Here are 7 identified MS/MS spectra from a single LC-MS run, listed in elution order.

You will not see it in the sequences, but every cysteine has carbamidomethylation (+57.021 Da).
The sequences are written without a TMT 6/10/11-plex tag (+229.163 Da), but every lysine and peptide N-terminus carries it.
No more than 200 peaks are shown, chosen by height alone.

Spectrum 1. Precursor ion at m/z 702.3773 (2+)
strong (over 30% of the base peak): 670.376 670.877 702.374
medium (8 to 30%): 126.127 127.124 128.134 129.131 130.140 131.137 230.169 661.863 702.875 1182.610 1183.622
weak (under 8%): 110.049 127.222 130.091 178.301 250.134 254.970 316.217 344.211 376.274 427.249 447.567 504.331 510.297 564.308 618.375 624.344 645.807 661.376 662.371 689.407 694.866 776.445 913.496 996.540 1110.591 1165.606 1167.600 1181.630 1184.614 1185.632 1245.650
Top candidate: NM[+15.9949]HSANQK (confidence 99%)
What each peak is: 126.127 reporter ion; 127.124 reporter ion; 128.134 reporter ion; 129.131 reporter ion; 130.140 reporter ion; 131.137 reporter ion; 230.169 tag ion; 316.217 a1; 344.211 b1; 376.274 y1; 427.249 b2-CH4SO; 504.331 y2; 564.308 b3-CH4SO; 618.375 y3; 670.376 parent-CH4SO 2+; 670.877 parent-CH4SO 2+ isotope; 689.407 y4; 702.374 parent 2+; 702.875 parent 2+ isotope; 776.445 y5; 913.496 y6; 996.540 y7-CH4SO

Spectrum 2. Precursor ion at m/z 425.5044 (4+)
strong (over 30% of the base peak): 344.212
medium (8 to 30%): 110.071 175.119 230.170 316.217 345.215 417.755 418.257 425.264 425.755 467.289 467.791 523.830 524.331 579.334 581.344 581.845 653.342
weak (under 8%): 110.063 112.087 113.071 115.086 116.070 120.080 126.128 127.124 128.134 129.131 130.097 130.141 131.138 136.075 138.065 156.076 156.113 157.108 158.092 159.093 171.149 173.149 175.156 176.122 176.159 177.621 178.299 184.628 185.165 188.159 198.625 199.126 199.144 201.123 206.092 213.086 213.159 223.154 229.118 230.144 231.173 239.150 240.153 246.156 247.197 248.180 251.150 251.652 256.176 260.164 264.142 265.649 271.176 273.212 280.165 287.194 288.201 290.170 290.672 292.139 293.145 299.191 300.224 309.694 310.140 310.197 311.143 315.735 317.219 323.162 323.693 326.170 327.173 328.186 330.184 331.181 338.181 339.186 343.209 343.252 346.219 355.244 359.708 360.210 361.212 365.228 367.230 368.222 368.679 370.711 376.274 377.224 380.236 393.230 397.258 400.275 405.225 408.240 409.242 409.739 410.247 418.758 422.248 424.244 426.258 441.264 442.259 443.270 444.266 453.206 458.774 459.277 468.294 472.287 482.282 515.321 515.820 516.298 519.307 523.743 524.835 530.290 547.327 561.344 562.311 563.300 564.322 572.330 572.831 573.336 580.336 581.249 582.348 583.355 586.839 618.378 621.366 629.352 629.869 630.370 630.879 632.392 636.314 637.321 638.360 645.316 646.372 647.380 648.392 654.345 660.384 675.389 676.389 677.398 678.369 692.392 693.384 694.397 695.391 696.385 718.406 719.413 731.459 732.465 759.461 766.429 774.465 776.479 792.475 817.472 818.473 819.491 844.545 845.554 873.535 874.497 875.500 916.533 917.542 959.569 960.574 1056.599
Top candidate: NPPDIVVRPGHIR (confidence 99%)
What each peak is: 110.071 immonium H; 112.087 immonium R-NH3; 126.128 reporter ion; 127.124 reporter ion; 128.134 reporter ion; 129.131 reporter ion; 130.141 reporter ion; 131.138 reporter ion; 157.108 y1-H2O; 158.092 y1-NH3; 171.149 int(VV-CO); 175.119 y1; 176.122 y1 isotope; 185.165 int(IV-CO); 199.144 int(VV); 201.123 int(DI-CO); 213.086 int(PD); 213.159 int(IV); 223.154 int(HI-CO); 229.118 int(DI); 230.170 tag ion; 231.173 tag ion isotope; 251.150 int(HI); 256.176 int(VR); 271.176 y2-NH3; 288.201 y2; 290.170 y5 2+; 290.672 y5 2+ isotope; 292.139 int(PGH); 293.145 int(PGH) isotope; 310.140 int(PPD); 311.143 int(PPD) isotope; 316.217 a1; 317.219 a1 isotope; 326.170 int(PDI); 327.173 int(PDI) isotope; 328.186 int(DIV); 344.212 b1; 345.215 b1 isotope; 346.219 b1 2nd isotope; 355.244 int(VVR); 359.708 y6-NH3 2+; 360.210 y6-NH3 2+ isotope; 368.222 y6 2+; 405.225 int(PGHI); 409.242 y7-NH3 2+; 410.247 int(VRPG); 417.755 y7 2+; 418.257 y7 2+ isotope; 418.758 y7 2+ 2nd isotope; 441.264 b2; 458.774 y8-NH3 2+; 459.277 y8-NH3 2+ isotope; 467.289 y8 2+; 467.791 y8 2+ isotope; 468.294 y8 2+ 2nd isotope; 482.282 y4; 515.321 y9-NH3 2+; 515.820 y9-NH3 2+ isotope; 523.830 y9 2+; 524.331 y9 2+ isotope; 524.835 y9 2+ 2nd isotope; 562.311 y5-NH3; 579.334 y5; 580.336 y5 isotope; 581.344 y10 2+; 581.845 y10 2+ isotope; 582.348 y10 2+ 2nd isotope; 629.352 b10-NH3 2+; 629.869 y11 2+; 630.370 y11 2+ isotope; 636.314 b4-NH3; 637.321 b4-NH3 isotope; 653.342 b4; 654.345 b4 isotope; 718.406 y6-NH3; 719.413 y6-NH3 isotope; 766.429 b5; 817.472 y7-NH3; 818.473 y7-NH3 isotope

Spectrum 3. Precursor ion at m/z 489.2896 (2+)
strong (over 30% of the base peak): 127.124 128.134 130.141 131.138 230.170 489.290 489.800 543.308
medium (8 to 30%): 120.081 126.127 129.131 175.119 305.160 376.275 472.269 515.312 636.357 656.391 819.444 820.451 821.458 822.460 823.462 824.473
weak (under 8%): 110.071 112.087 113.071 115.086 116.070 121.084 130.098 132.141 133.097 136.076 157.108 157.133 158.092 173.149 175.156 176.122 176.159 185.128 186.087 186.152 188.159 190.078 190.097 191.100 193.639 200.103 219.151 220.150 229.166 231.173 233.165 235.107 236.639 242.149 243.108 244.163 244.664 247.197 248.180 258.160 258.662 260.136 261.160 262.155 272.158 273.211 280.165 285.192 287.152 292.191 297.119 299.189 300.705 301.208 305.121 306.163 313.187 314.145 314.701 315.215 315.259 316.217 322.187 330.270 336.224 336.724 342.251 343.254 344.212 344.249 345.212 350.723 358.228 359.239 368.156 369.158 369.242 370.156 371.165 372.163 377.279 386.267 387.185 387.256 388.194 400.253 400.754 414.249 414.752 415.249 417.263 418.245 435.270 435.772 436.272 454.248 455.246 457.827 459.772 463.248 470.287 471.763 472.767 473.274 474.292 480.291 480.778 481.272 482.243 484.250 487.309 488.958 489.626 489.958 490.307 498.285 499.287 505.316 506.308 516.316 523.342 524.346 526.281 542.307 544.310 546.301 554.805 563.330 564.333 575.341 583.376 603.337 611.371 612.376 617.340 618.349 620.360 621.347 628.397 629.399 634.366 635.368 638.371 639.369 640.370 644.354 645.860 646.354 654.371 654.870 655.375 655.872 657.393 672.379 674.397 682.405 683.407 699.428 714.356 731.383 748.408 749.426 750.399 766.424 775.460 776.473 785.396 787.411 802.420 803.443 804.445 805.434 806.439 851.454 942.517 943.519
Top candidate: NAGAIFR (confidence 99%)
What each peak is: 112.087 immonium R-NH3; 120.081 immonium F; 121.084 immonium F isotope; 126.127 reporter ion; 127.124 reporter ion; 128.134 reporter ion; 129.131 reporter ion; 130.141 reporter ion; 131.138 reporter ion; 132.141 reporter ion isotope; 157.108 y1-H2O; 157.133 int(AI-CO); 158.092 y1-NH3; 175.119 y1; 176.122 y1 isotope; 185.128 int(AI); 200.103 int(AGA); 230.170 tag ion; 231.173 tag ion isotope; 233.165 int(IF-CO); 242.149 int(GAI); 261.160 int(IF); 305.160 y2-NH3; 306.163 y2-NH3 isotope; 313.187 int(AGAI); 316.217 a1; 322.187 y2; 344.212 b1; 387.256 a2; 415.249 b2; 417.263 y3-H2O; 418.245 y3-NH3; 435.270 y3; 436.272 y3 isotope; 455.246 b3-NH3; 472.269 b3; 473.274 b3 isotope; 480.778 parent-NH3 2+; 489.290 parent 2+; 506.308 y4; 515.312 a4; 516.316 a4 isotope; 526.281 b4-NH3; 543.308 b4; 544.310 b4 isotope; 546.301 y5-NH3; 563.330 y5; 564.333 y5 isotope; 617.340 y6-NH3; 628.397 a5; 629.399 a5 isotope; 634.366 y6; 635.368 y6 isotope; 656.391 b5; 657.393 b5 isotope

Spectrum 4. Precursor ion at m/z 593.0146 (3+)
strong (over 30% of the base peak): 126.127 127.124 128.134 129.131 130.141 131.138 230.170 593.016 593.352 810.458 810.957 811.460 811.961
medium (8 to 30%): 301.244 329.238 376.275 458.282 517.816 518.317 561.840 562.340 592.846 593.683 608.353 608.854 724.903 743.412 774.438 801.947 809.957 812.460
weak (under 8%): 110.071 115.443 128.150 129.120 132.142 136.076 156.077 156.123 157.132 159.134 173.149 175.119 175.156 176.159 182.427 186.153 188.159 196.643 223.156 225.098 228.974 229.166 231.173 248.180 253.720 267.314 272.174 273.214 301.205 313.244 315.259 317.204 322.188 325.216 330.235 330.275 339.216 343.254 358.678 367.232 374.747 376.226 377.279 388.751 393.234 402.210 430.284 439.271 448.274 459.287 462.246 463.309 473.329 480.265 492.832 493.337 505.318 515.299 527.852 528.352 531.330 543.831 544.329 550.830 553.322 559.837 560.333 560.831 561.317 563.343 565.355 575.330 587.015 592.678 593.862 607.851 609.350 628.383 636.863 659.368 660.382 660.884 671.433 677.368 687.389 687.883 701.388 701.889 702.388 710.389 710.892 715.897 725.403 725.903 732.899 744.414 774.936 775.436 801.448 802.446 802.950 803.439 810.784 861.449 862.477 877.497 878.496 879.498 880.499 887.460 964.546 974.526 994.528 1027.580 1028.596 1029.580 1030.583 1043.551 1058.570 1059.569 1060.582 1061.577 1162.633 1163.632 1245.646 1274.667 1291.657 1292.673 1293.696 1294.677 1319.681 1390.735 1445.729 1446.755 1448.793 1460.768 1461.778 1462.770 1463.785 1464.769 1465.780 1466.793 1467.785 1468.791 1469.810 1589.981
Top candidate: VEGLDKDGEK (confidence 99%)
What each peak is: 126.127 reporter ion; 127.124 reporter ion; 128.134 reporter ion; 129.131 reporter ion; 130.141 reporter ion; 131.138 reporter ion; 132.142 reporter ion isotope; 230.170 tag ion; 231.173 tag ion isotope; 301.244 a1; 329.238 b1; 376.275 y1; 377.279 y1 isotope; 430.284 a2; 458.282 b2; 459.287 b2 isotope; 505.318 y2; 515.299 b3; 517.816 y5 2+; 518.317 y5 2+ isotope; 544.329 y3-H2O; 562.340 y3; 563.343 y3 isotope; 575.330 y6 2+; 587.015 parent-H2O 3+; 593.016 parent 3+; 593.352 parent 3+ isotope; 593.683 parent 3+ 2nd isotope; 608.353 b7 2+; 608.854 b7 2+ isotope; 628.383 b4; 636.863 b8 2+; 660.382 y8 2+; 660.884 y8 2+ isotope; 677.368 y4; 701.388 b9 2+; 701.889 b9 2+ isotope; 702.388 b9 2+ 2nd isotope; 715.897 y9-H2O 2+; 724.903 y9 2+; 725.403 y9 2+ isotope; 725.903 y9 2+ 2nd isotope; 743.412 b5; 744.414 b5 isotope; 1448.793 y9

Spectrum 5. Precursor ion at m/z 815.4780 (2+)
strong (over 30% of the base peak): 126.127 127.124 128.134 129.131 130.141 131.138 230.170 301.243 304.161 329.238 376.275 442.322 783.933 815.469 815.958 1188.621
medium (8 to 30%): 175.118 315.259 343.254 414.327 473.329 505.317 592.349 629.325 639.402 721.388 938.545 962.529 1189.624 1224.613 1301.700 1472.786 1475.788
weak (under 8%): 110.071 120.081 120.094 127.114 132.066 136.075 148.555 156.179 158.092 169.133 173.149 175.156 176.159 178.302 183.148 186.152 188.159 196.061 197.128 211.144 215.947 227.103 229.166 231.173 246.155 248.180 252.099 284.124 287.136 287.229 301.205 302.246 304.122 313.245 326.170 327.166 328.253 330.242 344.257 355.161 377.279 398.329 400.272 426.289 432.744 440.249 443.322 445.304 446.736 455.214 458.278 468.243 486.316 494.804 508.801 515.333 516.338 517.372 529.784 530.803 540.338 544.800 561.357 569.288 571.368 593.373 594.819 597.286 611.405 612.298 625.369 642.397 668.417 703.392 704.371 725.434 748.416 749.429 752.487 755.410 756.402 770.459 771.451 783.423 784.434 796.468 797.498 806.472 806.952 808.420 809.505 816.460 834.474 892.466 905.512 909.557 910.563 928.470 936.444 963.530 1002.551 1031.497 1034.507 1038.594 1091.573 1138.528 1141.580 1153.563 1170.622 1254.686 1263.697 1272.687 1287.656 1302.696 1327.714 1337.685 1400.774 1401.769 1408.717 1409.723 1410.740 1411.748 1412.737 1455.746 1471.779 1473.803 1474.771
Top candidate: VIPEGALESEK (confidence 99%)
What each peak is: 126.127 reporter ion; 127.124 reporter ion; 128.134 reporter ion; 129.131 reporter ion; 130.141 reporter ion; 131.138 reporter ion; 183.148 int(IP-CO); 211.144 int(IP); 227.103 int(PE); 230.170 tag ion; 231.173 tag ion isotope; 284.124 int(PEG); 301.243 a1; 302.246 a1 isotope; 329.238 b1; 330.242 b1 isotope; 355.161 int(PEGA); 376.275 y1; 377.279 y1 isotope; 414.327 a2; 442.322 b2; 443.322 b2 isotope; 468.243 int(PEGAL); 505.317 y2; 592.349 y3; 594.819 y9 2+; 597.286 int(PEGALE); 668.417 b4; 704.371 y4-NH3; 721.388 y4; 725.434 b5; 796.468 b6; 806.472 parent-H2O 2+; 806.952 parent-NH3 2+; 815.469 parent 2+; 834.474 y5; 905.512 y6; 909.557 b7; 910.563 b7 isotope; 962.529 y7; 963.530 y7 isotope; 1038.594 b8; 1091.573 y8; 1170.622 y9-H2O; 1188.621 y9; 1189.624 y9 isotope; 1254.686 b10; 1301.700 y10; 1302.696 y10 isotope
Further peaks fit a co-eluting peptide: IM[+15.9949]NVIGEPIDER, 2+, precursor 815.94. Ions: 175.118 y1; 304.161 y2; 629.325 y5; 928.470 y8; 1002.551 b7; 1141.580 y10; 1327.714 b10

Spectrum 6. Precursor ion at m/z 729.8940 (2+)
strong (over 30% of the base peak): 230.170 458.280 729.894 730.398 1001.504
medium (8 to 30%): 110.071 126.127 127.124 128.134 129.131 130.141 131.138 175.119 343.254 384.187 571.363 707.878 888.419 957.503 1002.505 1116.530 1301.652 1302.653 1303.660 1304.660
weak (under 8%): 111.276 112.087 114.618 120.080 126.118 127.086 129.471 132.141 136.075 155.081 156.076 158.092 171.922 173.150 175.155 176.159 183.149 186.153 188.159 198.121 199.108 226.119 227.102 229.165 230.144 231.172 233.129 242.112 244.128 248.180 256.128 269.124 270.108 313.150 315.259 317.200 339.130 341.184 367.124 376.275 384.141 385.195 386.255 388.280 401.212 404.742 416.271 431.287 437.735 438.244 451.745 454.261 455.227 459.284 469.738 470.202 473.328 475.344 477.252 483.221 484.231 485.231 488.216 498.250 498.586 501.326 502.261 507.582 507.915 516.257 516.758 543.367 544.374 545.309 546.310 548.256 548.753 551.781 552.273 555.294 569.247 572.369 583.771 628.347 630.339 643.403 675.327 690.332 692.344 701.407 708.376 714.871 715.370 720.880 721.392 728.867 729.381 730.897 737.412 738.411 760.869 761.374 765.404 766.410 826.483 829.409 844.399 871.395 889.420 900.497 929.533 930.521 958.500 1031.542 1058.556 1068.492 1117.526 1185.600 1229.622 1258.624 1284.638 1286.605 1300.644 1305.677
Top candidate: LDIPTGMTPER (confidence 99%)
What each peak is: 112.087 immonium R-NH3; 126.118 reporter ion; 126.127 reporter ion; 127.124 reporter ion; 128.134 reporter ion; 129.131 reporter ion; 130.141 reporter ion; 131.138 reporter ion; 132.141 reporter ion isotope; 158.092 y1-NH3; 175.119 y1; 199.108 int(PT); 227.102 int(PE); 230.170 tag ion; 231.172 tag ion isotope; 256.128 int(PTG); 315.259 a1; 343.254 b1; 384.187 y3-NH3; 401.212 y3; 458.280 b2; 459.284 b2 isotope; 485.231 y4-NH3; 488.216 int(PTGMT); 502.261 y4; 543.367 a3; 544.374 a3 isotope; 571.363 b3; 572.369 b3 isotope; 720.880 parent-H2O 2+; 729.894 parent 2+; 730.398 parent 2+ isotope; 730.897 parent 2+ 2nd isotope; 826.483 b6; 871.395 y8-NH3; 888.419 y8; 889.420 y8 isotope; 1001.504 y9; 1002.505 y9 isotope; 1116.530 y10; 1117.526 y10 isotope

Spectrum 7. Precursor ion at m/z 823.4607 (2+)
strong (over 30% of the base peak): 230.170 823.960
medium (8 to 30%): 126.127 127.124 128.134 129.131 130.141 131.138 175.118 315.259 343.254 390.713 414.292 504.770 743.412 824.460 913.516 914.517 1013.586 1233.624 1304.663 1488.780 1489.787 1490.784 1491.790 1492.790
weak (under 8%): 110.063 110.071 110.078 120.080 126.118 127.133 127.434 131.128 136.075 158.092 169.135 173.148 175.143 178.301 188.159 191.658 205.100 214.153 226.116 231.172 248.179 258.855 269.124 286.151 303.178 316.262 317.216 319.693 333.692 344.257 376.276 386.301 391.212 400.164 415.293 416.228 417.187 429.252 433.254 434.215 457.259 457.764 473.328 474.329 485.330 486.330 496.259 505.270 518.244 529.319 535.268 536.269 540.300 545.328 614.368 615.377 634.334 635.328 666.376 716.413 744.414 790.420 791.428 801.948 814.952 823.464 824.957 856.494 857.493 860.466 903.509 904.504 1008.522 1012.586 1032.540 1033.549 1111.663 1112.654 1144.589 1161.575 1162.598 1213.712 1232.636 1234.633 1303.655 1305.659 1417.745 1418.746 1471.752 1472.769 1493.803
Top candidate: LAAEELGVVTMQR (confidence 99%)
What each peak is: 126.118 reporter ion; 126.127 reporter ion; 127.124 reporter ion; 127.133 reporter ion; 128.134 reporter ion; 129.131 reporter ion; 130.141 reporter ion; 131.138 reporter ion; 158.092 y1-NH3; 175.118 y1; 230.170 tag ion; 231.172 tag ion isotope; 286.151 y2-NH3; 303.178 y2; 315.259 a1; 316.262 a1 isotope; 343.254 b1; 344.257 b1 isotope; 386.301 a2; 414.292 b2; 415.293 b2 isotope; 417.187 y3-NH3; 434.215 y3; 485.330 b3; 486.330 b3 isotope; 518.244 y4-NH3; 535.268 y4; 536.269 y4 isotope; 614.368 b4; 615.377 b4 isotope; 634.334 y5; 743.412 b5; 744.414 b5 isotope; 790.420 y7; 791.428 y7 isotope; 814.952 parent-NH3 2+; 823.464 parent 2+; 856.494 b6; 857.493 b6 isotope; 903.509 y8; 913.516 b7; 1012.586 b8; 1032.540 y9; 1111.663 b9; 1161.575 y10; 1232.636 y11; 1303.655 y12

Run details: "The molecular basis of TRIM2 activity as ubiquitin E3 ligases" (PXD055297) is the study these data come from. The study covers Homo sapiens and Mus musculus. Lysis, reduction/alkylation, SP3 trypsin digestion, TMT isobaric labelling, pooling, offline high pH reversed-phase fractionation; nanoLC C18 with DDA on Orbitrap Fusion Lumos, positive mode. Conditions of this sample: method: TMT isobaric labelling, high pH reversed-phase fractionation, nanoLC-MS/MS DDA; fraction: fraction 11. Digestion protease: trypsin. Dissociation method: HCD.